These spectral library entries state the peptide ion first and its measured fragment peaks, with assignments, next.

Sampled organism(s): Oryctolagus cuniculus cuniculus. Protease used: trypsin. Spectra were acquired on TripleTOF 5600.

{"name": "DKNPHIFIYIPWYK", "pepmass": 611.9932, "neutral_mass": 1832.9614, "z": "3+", "mz": [110.071,120.081,129.101,136.075,147.113,159.089,200.137,201.124,207.122,209.095,226.117,228.131,233.163,235.117,243.144,256.145,261.155,282.647,284.140,310.173,331.154,348.202,349.164,358.179,380.206,424.234,447.211,450.210,496.257,505.252,564.289,592.287,593.305,594.324,677.375,705.400,706.393,722.396,852.444,1129.586], "intensity": [3388,6000,4194,6093,1805,2392,1991,1600,1582,1575,1362,1476,3105,4682,1593,4514,2593,1716,7836,4875,2195,1483,1557,1716,1717,1617,1382,1369,1860,1446,2231,5468,9999,2213,1351,1377,1774,1648,1741,2290], "ion": ["H immonium","F immonium","y1-H2O","Y immonium","y1","W immonium","","","","","b2-H2O","","","","internal-KN","internal-PW-CO","","","internal-PW","y2","","internal-PHI","internal-NPH","b3","","","","","y3","","a5","b5","y4","","","","y5","","b7","y8"]}
How sure: very high, 99%

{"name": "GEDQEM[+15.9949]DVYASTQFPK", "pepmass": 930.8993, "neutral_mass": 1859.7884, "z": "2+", "mz": [102.053,129.102,133.062,136.077,167.082,187.071,212.101,226.152,230.114,235.102,237.125,244.093,244.165,258.110,302.099,317.145,356.119,362.134,373.143,374.103,377.179,378.161,385.140,388.115,391.231,421.130,446.195,503.148,510.226,519.290,600.164,620.328,680.308,698.310,707.375,778.403,941.477,1155.541,1238.585,1302.605], "intensity": [2130,2920,2556,2920,2556,5414,2556,2981,4260,2580,2556,5961,9633,2556,4199,2409,2154,2130,2727,3603,2556,2130,2130,3408,9999,2981,2130,2981,2130,3408,3408,4409,2519,2578,5952,5903,9369,5414,3772,3408], "ion": ["","y1-H2O","","Y immonium","","b2","internal-TQ-H2O","","internal-TQ","","","internal-DQ","y2","internal-QE","b3","internal-STQ","","","","","internal-TQF","","","","y3","","","","","y4","","y5","","","y6","y7","y8","","","y11"]}
How sure: very high, 99%